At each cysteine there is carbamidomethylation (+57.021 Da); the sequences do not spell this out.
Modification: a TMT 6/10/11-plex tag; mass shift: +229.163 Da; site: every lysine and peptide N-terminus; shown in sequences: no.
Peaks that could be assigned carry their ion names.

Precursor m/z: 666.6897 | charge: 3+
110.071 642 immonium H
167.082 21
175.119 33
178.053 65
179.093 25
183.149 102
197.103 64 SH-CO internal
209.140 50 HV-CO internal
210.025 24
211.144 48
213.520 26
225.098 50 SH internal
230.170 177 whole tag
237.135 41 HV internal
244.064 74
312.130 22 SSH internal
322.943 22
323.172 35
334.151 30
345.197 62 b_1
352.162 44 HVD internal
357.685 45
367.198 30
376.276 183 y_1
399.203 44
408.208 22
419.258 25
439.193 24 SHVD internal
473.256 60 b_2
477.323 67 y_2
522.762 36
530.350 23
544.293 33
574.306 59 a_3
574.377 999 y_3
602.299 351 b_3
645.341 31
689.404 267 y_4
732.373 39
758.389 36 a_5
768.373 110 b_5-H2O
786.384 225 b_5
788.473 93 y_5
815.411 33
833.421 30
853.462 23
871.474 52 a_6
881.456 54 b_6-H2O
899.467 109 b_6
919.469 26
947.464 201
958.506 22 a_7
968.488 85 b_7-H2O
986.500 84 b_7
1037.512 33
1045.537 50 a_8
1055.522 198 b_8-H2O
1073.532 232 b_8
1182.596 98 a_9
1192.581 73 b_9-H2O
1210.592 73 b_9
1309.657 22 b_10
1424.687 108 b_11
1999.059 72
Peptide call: DQEPSLSSHVDPTK
Probability: 99%
Close rivals: none found
Formula: C80[13C]8H142N20[15N]2O30; Mass error: +0.1 ppm; Explained intensity: 80%; Backbone bonds with an ion: 12 of 13; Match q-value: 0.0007; Taxon: Homo sapiens

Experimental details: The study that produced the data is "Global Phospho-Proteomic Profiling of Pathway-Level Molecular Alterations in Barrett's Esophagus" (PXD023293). Species: Homo sapiens. Sample details: material: esophageal biopsy; multiplexed: Barrett's esophagus, paired adjacent normal and non-Barrett's control biopsies. Enzyme used for proteolysis: trypsin. Note that the instrument was Q Exactive HF-X. Where isotope peaks gave a fragment's charge, it was converted to its singly charged m/z.